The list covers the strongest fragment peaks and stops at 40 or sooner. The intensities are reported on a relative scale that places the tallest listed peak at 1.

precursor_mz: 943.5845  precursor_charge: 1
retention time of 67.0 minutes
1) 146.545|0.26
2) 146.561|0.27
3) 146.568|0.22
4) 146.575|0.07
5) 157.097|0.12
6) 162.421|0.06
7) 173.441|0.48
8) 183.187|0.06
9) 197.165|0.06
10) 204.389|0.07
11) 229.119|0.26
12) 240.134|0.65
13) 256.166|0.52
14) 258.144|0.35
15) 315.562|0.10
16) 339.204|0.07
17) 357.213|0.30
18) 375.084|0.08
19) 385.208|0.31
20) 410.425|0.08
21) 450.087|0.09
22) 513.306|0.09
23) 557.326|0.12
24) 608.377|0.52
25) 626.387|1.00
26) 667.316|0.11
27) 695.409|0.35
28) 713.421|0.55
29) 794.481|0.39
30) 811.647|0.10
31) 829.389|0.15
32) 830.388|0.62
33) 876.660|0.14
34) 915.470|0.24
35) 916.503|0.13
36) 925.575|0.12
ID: GVVEKLSVL (99%)
Modifications: none; Mass error: +2.4 ppm; Cleavages seen: 6 of 8; From protein: E3 ubiquitin-protein transferase MAEA (MAEA, Q7L5Y9); Residues: 73-81; Species: Homo sapiens; Residues whose order the peaks leave open: G1-V2, V8-L9
Annotation: 157.097: b2, 229.119: internal VE, 240.134: internal EK-H2O, 256.166: b3, 258.144: internal EK, 357.213: a4, 385.208: b4, 513.306: b5, 608.377: b6-H2O, 626.387: b6, 695.409: b7-H2O, 713.421: b7, 794.481: b8-H2O, 925.575: precursor-H2O

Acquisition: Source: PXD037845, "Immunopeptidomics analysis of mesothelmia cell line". The sample was sourced from Homo sapiens. The peptides went into the measurement without being digested by a protease. The instrument in this experiment was Orbitrap Fusion.